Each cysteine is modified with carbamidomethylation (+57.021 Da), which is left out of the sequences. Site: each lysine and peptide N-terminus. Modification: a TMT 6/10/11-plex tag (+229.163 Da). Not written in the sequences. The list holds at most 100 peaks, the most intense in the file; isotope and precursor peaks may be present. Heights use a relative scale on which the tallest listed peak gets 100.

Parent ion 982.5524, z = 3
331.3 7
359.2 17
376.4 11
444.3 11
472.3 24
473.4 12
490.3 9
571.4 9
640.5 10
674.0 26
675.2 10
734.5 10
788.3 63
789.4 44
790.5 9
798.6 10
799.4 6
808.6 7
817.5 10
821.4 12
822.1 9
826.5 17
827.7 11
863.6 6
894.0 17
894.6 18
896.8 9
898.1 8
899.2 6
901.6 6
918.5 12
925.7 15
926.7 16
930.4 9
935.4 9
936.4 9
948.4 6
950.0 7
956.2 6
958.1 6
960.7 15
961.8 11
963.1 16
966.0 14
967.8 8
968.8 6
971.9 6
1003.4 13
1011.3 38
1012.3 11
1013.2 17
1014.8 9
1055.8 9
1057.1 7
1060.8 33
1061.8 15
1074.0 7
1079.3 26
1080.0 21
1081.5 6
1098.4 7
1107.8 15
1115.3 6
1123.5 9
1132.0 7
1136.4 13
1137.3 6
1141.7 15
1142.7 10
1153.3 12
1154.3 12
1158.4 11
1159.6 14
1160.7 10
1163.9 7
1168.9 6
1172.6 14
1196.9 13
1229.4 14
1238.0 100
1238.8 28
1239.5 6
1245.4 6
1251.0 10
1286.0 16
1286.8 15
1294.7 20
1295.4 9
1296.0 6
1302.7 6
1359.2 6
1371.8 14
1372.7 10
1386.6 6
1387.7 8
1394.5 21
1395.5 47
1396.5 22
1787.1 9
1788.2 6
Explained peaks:
* 331.3 = a1
* 359.2 = b1
* 376.4 = y1
* 444.3 = a2
* 472.3 = b2
* 490.3 = y2
* 640.5 = b4
* 674.0 = y7^2+
* 788.3 = y9^2+
* 808.6 = b5-H2O
* 826.5 = b5
* 827.7 = b5 isotope
* 894.0 = y11^2+
* 901.6 = y5-NH3
* 918.5 = y5
* 925.7 = b6
* 967.8 = y12^2+
* 1011.3 = y13^2+
* 1014.8 = b14^2+
* 1060.8 = y14^2+
* 1079.3 = b15^2+
* 1159.6 = b8
* 1160.7 = b8 isotope
* 1172.6 = b16^2+
* 1238.0 = y17^2+
* 1286.0 = b18^2+
* 1294.7 = y18^2+
* 1371.8 = b10
* 1372.7 = b10 isotope
* 1787.1 = y11
* 1788.2 = y11 isotope
Best match: ELPAWVSFPDVEKAEWLNK
Match probability: 99%
Not ruled out: none in contention
Modified residues: only the fixed ones; Chemical formula: C131[13C]12H216N27[15N]3O36; Monoisotopic mass: 2944.6307 Da; Precursor error: +1.6 ppm; Backbone bonds with an ion: 14 of 18; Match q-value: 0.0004; Protein's organism: Homo sapiens; Residues the ladder does not order: P3-A4, P9-D10, V11-E12, K13-A14

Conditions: Sample: Homo sapiens. On-bead tryptic digestion of proximity-labeled proteins, TMT 11-plex labeling, high-pH reversed-phase fractionation into eight fractions; nanoLC C18 50 cm, Orbitrap Fusion with multinotch SPS-MS3 quantitation. The digestion used trypsin. Note that the data were acquired on Orbitrap Fusion with CID fragmentation. Expect fragment mass errors of up to 0.5 m/z.